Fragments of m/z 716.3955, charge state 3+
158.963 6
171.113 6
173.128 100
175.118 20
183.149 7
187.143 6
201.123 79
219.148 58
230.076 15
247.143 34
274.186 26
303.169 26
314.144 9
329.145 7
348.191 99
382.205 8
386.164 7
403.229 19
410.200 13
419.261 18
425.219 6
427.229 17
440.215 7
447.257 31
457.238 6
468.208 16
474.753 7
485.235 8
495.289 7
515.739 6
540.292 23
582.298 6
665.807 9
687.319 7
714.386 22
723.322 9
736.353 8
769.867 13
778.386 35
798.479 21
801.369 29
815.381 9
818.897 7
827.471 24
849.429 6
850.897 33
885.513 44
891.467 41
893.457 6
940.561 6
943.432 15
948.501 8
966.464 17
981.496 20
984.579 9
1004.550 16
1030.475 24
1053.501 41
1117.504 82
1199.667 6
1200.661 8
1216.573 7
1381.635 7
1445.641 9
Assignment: FSHVQHLVSQVSGVLRPEK
How sure: probable, 90%
Precursor mass error: -0.0 ppm; Matched intensity: 10%; From protein: Anthranilate synthase component 1 (TRP2, P00899); Location: 375-393; Species: Saccharomyces cerevisiae; Residues the ladder does not order: F1-H6, S9-Q10, G13-K19
Marked peaks:
798.48: y7
885.51: y8
984.58: y9
1199.67: y11
736.35: b6
849.43: b7
425.22: b7^2+
948.50: b8
474.75: b8^2+
582.30: b10^2+
1200.66: y11 13C

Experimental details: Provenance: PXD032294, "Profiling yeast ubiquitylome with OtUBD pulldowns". Sample source (organism): Saccharomyces cerevisiae. Sample details: material: whole cell lysate, affinity pulldown eluate; medium: YPD; time: mid-exponential phase. The protease used was trypsin. Source instrument: Q Exactive.